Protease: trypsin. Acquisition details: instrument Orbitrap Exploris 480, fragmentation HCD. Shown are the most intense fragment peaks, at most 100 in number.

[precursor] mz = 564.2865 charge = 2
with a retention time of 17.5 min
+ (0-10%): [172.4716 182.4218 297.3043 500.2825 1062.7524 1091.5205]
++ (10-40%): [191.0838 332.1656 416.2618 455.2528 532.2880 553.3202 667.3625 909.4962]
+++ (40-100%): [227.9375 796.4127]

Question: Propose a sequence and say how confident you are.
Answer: M(ox)ALENHGLAR 99%

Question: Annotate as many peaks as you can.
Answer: 191.0838 is a2 | 332.1656 is b3 | 416.2618 is y4 | 455.2528 is y8(2+) | 532.2880 is p-CH4SO(2+) | 553.3202 is y5 | 667.3625 is y6 | 796.4127 is y7 | 909.4962 is y8

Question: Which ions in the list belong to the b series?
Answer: b3.